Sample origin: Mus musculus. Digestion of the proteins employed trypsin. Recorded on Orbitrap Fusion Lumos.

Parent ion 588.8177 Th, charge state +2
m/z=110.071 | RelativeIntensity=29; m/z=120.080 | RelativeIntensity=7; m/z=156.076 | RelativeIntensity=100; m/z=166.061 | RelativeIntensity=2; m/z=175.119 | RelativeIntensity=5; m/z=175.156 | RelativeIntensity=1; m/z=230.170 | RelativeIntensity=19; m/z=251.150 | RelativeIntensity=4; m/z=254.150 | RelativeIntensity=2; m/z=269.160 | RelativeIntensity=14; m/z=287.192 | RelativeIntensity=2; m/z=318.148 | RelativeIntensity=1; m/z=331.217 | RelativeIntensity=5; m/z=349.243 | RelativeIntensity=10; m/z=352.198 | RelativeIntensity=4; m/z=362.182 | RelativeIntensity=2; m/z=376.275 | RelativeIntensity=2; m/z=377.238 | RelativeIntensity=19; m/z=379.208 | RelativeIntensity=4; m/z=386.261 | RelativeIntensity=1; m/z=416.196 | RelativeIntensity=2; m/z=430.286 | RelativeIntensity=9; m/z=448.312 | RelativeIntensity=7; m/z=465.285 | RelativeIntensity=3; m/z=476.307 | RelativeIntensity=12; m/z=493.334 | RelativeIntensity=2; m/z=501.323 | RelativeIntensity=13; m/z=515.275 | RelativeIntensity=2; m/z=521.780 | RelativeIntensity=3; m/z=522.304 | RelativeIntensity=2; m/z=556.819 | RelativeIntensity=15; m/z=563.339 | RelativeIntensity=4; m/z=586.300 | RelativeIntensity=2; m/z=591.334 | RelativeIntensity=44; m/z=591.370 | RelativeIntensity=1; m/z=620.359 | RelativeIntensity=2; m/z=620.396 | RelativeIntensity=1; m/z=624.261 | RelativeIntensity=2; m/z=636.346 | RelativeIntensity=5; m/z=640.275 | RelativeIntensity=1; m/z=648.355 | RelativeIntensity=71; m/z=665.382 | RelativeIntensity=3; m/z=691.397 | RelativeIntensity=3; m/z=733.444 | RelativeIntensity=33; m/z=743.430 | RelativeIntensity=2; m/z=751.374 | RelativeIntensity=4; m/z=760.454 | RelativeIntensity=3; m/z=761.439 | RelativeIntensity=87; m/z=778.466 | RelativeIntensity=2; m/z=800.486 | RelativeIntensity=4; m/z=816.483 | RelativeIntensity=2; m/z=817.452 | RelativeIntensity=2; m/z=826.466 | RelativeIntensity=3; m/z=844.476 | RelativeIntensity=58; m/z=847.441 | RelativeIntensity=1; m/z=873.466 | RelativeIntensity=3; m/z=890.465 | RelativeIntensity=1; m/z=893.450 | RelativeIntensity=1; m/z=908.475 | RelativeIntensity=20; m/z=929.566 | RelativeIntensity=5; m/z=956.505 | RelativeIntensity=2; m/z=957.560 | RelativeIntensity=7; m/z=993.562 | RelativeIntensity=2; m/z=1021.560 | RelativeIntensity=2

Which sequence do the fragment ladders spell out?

Precursor record: m/z 588.8177 | charge 2+ | neutral mass 1175.621 Da.

y ladder as read from the C-terminus, with water plus a proton (19.018) as the base:
y1 156.076: +137.058 = H
y2 269.160: +113.084 = L/I
y3 416.196: +147.036 = M(+15.99)
y5 586.300: +170.104 = a gap that fits A + V, or G + L/I (order open)
Gap from the last y ion to MH+: 590.33 = unidentified residues

Reading the b ions from the N-terminus, with a proton (1.007) as the start:
b1 377.238: +376.231 = F with the terminal +229.16
b2 476.307: +99.069 = V
b3 591.334: +115.027 = D
b4 648.355: +57.021 = G
b5 761.439: +113.084 = L/I
b6 908.475: +147.036 = M(+15.99)
b7 1021.560: +113.085 = L/I
From the last b ion to the whole peptide (MH+, less water): 137.06 = H

We match the spectrum to [TMT6plex]-FVDGLM[Oxidation]IH, calculated mass 1175.621 Da. The steps do not tell L from I, so the letters chosen there are not shown by the ladders.

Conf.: near certain, 99%
Annotated peaks: 110.07 = immonium H, 120.08 = immonium F, 156.08 = y1, 230.17 = tag ion, 251.15 = y2-H2O, 269.16 = y2, 318.15 = int. GLM[Oxidation], 349.24 = a1, 352.20 = y3-CH4SO, 377.24 = b1, 416.20 = y3, 448.31 = a2, 465.29 = y4-CH4SO, 476.31 = b2, 522.30 = y5-CH4SO, 556.82 = prec-CH4SO^2, 563.34 = a3, 586.30 = y5, 591.33 = b3, 620.36 = a4, 648.36 = b4, 733.44 = a5, 743.43 = b5-H2O, 761.44 = b5, 844.48 = b6-CH4SO, 890.47 = b6-H2O, 908.48 = b6, 957.56 = b7-CH4SO, 993.56 = a7, 1021.56 = b7